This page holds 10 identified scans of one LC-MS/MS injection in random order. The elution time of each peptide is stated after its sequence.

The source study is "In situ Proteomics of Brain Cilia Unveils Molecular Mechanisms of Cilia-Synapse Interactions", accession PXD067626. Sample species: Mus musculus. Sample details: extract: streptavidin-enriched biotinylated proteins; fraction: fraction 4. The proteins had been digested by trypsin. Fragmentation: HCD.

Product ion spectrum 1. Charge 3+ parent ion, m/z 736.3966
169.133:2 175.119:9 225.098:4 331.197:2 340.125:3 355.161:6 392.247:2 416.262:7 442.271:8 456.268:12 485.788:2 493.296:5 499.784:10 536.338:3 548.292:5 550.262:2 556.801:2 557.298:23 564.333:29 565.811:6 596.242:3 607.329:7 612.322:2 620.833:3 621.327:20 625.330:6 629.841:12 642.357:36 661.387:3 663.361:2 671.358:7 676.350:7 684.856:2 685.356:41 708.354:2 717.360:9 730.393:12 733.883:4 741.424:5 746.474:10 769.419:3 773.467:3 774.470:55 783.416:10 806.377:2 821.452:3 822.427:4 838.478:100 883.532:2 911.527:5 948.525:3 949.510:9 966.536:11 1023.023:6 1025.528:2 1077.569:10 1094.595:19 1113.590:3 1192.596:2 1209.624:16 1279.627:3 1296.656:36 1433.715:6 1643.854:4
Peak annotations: 175.119 = y_1+, 416.262 = y_3+, 642.357 = y_5+, 741.424 = y_6+, 838.478 = y_7+, 966.536 = y_8+, 1094.595 = y_9+, 1209.624 = y_10+, 1296.656 = y_11+, 1433.715 = y_12+, 717.360 = y_12++, 1643.854 = y_14+, 822.427 = y_14++, 392.247 = b_1+, 493.296 = b_2+, 564.333 = b_3+, 661.387 = b_4+, 774.470 = b_5+, 911.527 = b_6+, 456.268 = b_6++, 499.784 = b_7++, 1113.590 = b_8+, 557.298 = b_8++, 621.327 = b_9++, 685.356 = b_10++, 733.883 = b_11++, 783.416 = b_12++, 625.330 = y_5-NH3+, 821.452 = y_7-NH3+, 948.525 = y_8-H2O+, 949.510 = y_8-NH3+, 1077.569 = y_9-NH3+, 1192.596 = y_10-NH3+, 1279.627 = y_11-NH3+, 708.354 = y_12-H2O++, 548.292 = b_8-H2O++, 612.322 = b_9-H2O++, 676.350 = b_10-H2O++, 536.338 = a_3+, 746.474 = a_5+, 883.532 = a_6+, 730.393 = p-H2O+++, 225.098 = HS internal, 340.125 = HSD internal, 355.161 = PEQ internal, 550.262 = PLHSD internal
Hits: {"(tmtpro)-STAPLHSDQQPVPEQLR": "very high, 99%"}
Retention time: 36.1 min

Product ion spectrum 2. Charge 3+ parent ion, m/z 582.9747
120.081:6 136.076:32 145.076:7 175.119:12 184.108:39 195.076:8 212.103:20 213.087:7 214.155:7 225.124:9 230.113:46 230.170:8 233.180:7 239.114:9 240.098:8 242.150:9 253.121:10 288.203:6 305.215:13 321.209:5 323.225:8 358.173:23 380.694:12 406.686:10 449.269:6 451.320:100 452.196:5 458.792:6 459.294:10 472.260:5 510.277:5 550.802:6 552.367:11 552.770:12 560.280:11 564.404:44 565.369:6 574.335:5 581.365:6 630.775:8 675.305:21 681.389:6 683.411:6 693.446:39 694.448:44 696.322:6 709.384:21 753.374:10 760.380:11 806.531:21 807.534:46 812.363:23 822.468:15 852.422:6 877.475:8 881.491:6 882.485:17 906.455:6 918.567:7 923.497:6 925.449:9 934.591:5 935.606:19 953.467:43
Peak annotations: 175.119 = y_1+, 675.305 = y_6+, 812.363 = y_7+, 406.686 = y_7++, 925.449 = y_8+, 449.269 = b_2+, 709.384 = b_4+, 822.468 = b_5+, 681.389 = a_4+, 136.076 = imm. Y, 305.215 = intact tag
Hits: {"(tmtpro)-GSPYIIHAEGNER": "very high, 99%"}
Retention time: 28.6 min

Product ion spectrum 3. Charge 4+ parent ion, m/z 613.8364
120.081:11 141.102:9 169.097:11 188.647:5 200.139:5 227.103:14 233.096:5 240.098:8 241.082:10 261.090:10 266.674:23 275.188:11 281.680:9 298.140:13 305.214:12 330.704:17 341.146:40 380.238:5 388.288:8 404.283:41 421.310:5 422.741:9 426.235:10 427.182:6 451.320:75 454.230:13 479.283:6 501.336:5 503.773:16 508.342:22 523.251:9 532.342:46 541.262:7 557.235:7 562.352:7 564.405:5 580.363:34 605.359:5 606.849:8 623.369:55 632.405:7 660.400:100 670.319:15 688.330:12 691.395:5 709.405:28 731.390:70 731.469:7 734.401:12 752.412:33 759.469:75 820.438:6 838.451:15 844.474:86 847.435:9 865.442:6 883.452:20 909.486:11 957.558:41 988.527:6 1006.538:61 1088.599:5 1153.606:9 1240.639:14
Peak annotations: 451.320 = y_1+, 580.363 = y_2+, 709.405 = y_3+, 838.451 = y_4+, 909.486 = y_5+, 1006.538 = y_6+, 503.773 = y_6++, 1153.606 = y_7+, 1240.639 = y_8+, 847.435 = y_12++, 404.283 = b_1+, 532.342 = b_2+, 660.400 = b_3+, 759.469 = b_4+, 562.352 = y_2-H2O+, 281.680 = y_2-H2O++, 691.395 = y_3-H2O+, 820.438 = y_4-H2O+, 988.527 = y_6-H2O+, 632.405 = a_3+, 731.469 = a_4+, 141.102 = PA-CO internal, 169.097 = PA internal, 227.103 = PE internal, 298.140 = PAE internal, 341.146 = PEN internal, 427.182 = PAEE internal, 454.230 = QVPE internal, 541.262 = PENIS internal, 688.330 = PENISF internal, 120.081 = imm. F, 305.214 = intact tag
Hits: {"(tmtpro)-VQQVPENISFPAEEEK(tmtpro)": "very high, 99%"}
Retention time: 68.2 min

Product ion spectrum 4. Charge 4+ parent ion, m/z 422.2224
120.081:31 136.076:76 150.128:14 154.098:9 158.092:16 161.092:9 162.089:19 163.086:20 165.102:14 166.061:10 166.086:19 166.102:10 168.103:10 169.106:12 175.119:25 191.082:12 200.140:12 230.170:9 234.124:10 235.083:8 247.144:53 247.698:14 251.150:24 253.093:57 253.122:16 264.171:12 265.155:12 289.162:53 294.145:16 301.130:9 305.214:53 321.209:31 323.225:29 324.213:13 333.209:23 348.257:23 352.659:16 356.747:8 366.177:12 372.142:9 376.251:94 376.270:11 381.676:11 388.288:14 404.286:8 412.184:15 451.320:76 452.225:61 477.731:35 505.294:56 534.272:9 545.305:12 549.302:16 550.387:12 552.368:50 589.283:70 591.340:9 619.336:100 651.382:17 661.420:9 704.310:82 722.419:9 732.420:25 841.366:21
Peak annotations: 175.119 = y_1+, 289.162 = y_3+, 452.225 = y_4+, 589.283 = y_5+, 704.310 = y_6+, 352.659 = y_6++, 841.366 = y_7+, 477.731 = y_8++, 534.272 = y_9++, 376.251 = b_1+, 505.294 = b_2+, 619.336 = b_3+, 732.420 = b_4+, 549.302 = b_7++, 158.092 = y_1-NH3+, 412.184 = y_7-H2O++, 348.257 = a_1+, 591.340 = a_3+, 251.150 = LH internal, 253.093 = HD internal, 301.130 = HY internal, 366.177 = LHD internal, 136.076 = imm. Y, 305.214 = intact tag
Hits: {"(tmtpro)-AENLLHDHYGGR": "very high, 99%"}
Retention time: 32.1 min

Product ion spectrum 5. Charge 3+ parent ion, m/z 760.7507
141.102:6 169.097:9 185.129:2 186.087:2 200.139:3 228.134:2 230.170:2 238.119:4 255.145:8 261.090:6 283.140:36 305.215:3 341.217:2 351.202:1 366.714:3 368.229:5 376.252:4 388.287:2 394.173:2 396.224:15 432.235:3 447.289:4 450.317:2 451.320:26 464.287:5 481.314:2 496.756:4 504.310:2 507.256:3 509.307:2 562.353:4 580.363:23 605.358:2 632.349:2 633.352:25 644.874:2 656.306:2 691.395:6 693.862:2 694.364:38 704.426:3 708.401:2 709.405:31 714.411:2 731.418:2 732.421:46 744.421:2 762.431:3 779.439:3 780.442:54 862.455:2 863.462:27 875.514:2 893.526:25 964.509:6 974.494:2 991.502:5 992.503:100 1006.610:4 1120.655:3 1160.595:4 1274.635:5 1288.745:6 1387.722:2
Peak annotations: 451.320 = y_1+, 580.363 = y_2+, 709.405 = y_3+, 780.442 = y_4+, 893.526 = y_5+, 1006.610 = y_6+, 1120.655 = y_7+, 1288.745 = y_9+, 644.874 = y_9++, 376.252 = b_1+, 447.289 = b_2+, 504.310 = b_3+, 633.352 = b_4+, 732.421 = b_5+, 863.462 = b_6+, 992.503 = b_7+, 1160.595 = b_9+, 1274.635 = b_10+, 1387.722 = b_11+, 562.353 = y_2-H2O+, 691.395 = y_3-H2O+, 762.431 = y_4-H2O+, 875.514 = y_5-H2O+, 714.411 = b_5-H2O+, 974.494 = b_7-H2O+, 605.358 = a_4+, 704.426 = a_5+, 964.509 = a_7+, 141.102 = PA-CO internal, 169.097 = PA internal, 185.129 = LA internal, 186.087 = AN internal, 200.139 = NL-CO internal, 228.134 = NL internal, 261.090 = ME internal, 283.140 = PAN internal, 341.217 = NLL internal, 396.224 = PANL internal, 509.307 = PANLL internal, 305.215 = intact tag
Hits: {"(tmtpro)-AAGEVMEPANLLAEEK(tmtpro)": "very high, 99%"}
Retention time: 73.0 min

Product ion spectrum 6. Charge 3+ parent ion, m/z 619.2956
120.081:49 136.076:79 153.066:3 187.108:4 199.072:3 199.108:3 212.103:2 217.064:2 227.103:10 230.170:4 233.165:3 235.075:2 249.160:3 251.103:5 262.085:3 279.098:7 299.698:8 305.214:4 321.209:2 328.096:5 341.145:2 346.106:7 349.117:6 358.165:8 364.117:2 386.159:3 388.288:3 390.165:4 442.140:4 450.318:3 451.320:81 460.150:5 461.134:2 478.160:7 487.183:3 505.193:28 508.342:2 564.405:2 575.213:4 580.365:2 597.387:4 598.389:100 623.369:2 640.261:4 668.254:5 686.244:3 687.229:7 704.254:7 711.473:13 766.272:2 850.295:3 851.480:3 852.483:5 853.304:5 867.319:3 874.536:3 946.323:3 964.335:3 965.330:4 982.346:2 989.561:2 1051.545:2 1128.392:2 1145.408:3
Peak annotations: 451.320 = y_1+, 598.389 = y_2+, 299.698 = y_2++, 711.473 = y_3+, 874.536 = y_4+, 989.561 = y_5+, 364.117 = b_3+, 478.160 = b_4+, 575.213 = b_5+, 704.254 = b_6+, 867.319 = b_7+, 982.346 = b_8+, 1145.408 = b_9+, 199.072 = b_2-H2O+, 346.106 = b_3-H2O+, 460.150 = b_4-H2O+, 461.134 = b_4-NH3+, 640.261 = b_6-CH4SO+, 686.244 = b_6-H2O+, 687.229 = b_6-NH3+, 850.295 = b_7-NH3+, 964.335 = b_8-H2O+, 1128.392 = b_9-NH3+, 199.108 = PE-CO internal, 212.103 = NP internal, 217.064 = SM(ox)-H2O internal, 227.103 = PE internal, 235.075 = SM(ox) internal, 251.103 = YD-CO internal, 262.085 = M(ox)N internal, 279.098 = YD internal, 341.145 = NPE internal, 349.117 = SM(ox)N internal, 390.165 = PEY internal, 505.193 = PEYD internal, 668.254 = PEYDY internal, 120.081 = imm. F, 136.076 = imm. Y, 305.214 = intact tag
Hits: {"(ac)-SSM(ox)NPEYDYLFK(tmtpro)": "very high, 99%"}
Retention time: 72.1 min

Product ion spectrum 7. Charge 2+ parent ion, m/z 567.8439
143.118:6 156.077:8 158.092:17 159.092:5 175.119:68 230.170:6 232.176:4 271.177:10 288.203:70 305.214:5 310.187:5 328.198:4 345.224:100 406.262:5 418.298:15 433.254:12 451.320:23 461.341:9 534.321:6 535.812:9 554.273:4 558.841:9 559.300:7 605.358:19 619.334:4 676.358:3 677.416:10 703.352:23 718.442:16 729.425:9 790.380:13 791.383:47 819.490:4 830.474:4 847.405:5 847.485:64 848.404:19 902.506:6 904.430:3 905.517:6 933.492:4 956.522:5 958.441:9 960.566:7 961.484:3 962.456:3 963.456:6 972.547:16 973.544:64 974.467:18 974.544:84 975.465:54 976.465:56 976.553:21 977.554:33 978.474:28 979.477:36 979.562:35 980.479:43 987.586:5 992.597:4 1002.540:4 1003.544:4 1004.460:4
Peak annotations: 175.119 = y_1+, 288.203 = y_2+, 729.425 = y_7+, 406.262 = b_1+, 534.321 = b_3+, 605.358 = b_4+, 718.442 = b_5+, 847.485 = b_6+, 960.566 = b_7+, 158.092 = y_1-NH3+, 271.177 = y_2-NH3+, 819.490 = a_6+, 558.841 = p-H2O++, 305.214 = intact tag
Hits: {"(tmtpro)-TGAALEIR": "very high, 98%"}
Retention time: 32.4 min

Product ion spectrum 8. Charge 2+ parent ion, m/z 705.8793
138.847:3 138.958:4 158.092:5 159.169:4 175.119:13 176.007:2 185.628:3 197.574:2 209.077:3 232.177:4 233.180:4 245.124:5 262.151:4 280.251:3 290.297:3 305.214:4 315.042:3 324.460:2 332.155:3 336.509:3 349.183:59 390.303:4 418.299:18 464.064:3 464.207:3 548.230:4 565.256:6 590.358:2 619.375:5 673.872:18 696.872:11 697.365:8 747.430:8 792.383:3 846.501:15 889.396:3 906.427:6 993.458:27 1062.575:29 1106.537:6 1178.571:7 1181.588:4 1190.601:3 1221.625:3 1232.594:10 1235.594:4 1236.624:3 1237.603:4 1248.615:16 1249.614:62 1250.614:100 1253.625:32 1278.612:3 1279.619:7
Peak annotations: 175.119 = y_1+, 262.151 = y_2+, 349.183 = y_3+, 464.207 = y_4+, 565.256 = y_5+, 792.383 = y_7+, 906.427 = y_8+, 993.458 = y_9+, 418.299 = b_1+, 619.375 = b_3+, 747.430 = b_4+, 846.501 = b_5+, 1062.575 = b_7+, 158.092 = y_1-NH3+, 245.124 = y_2-NH3+, 332.155 = y_3-NH3+, 548.230 = y_5-NH3+, 889.396 = y_8-NH3+, 390.303 = a_1+, 696.872 = p-H2O++, 697.365 = p-NH3++, 305.214 = intact tag
Hits: {"(tmtpro)-ISNQVTDSSR": "very high, 99%"}
Retention time: 16.7 min

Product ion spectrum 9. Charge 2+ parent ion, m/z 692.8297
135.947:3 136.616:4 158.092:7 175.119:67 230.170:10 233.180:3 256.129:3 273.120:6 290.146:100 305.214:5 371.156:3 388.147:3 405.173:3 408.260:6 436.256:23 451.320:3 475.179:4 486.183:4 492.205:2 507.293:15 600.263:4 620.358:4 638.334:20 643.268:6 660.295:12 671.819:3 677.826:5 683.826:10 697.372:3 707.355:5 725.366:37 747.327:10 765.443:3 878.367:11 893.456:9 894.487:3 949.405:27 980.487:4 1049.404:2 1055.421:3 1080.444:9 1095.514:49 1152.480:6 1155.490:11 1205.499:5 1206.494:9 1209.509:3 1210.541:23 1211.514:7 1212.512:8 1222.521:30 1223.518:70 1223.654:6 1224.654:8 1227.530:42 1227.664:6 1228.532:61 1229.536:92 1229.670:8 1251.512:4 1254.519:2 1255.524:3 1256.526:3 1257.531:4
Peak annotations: 175.119 = y_1+, 290.146 = y_2+, 405.173 = y_3+, 492.205 = y_4+, 660.295 = y_6+, 747.327 = y_7+, 878.367 = y_8+, 949.405 = y_9+, 436.256 = b_1+, 507.293 = b_2+, 638.334 = b_3+, 725.366 = b_4+, 893.456 = b_6+, 980.487 = b_7+, 1095.514 = b_8+, 1210.541 = b_9+, 158.092 = y_1-NH3+, 273.120 = y_2-NH3+, 388.147 = y_3-NH3+, 475.179 = y_4-NH3+, 643.268 = y_6-NH3+, 707.355 = b_4-H2O+, 408.260 = a_1+, 697.372 = a_4+, 683.826 = p-H2O++, 256.129 = SPA internal, 371.156 = PASD internal, 486.183 = PASDD internal, 305.214 = intact tag
Hits: {"(tmtpro)-MAMSPASDDR": "very high, 99%"}
Retention time: 22.2 min

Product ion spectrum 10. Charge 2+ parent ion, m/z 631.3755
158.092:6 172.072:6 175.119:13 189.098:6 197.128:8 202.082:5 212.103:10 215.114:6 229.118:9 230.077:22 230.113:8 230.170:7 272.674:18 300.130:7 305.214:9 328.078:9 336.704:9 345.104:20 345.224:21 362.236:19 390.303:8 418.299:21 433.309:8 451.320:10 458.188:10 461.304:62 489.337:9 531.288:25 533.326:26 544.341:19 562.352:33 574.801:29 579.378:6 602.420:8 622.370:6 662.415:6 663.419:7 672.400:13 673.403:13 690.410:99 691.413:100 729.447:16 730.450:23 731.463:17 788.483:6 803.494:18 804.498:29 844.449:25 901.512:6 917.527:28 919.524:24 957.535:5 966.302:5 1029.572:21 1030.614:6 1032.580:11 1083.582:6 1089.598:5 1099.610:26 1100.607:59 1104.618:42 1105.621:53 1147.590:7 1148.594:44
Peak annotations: 175.119 = y_1+, 345.224 = y_3+, 531.288 = y_5+, 844.449 = y_8+, 418.299 = b_1+, 489.337 = b_2+, 602.420 = b_3+, 731.463 = b_4+, 788.483 = b_5+, 917.527 = b_6+, 1030.614 = b_7+, 158.092 = y_1-NH3+, 215.114 = y_2-NH3+, 390.303 = a_1+, 622.370 = p-H2O++, 305.214 = intact tag
Hits: {"(tmtpro)-IALEGEIGR": "very high, 99%"}
Retention time: 51.2 min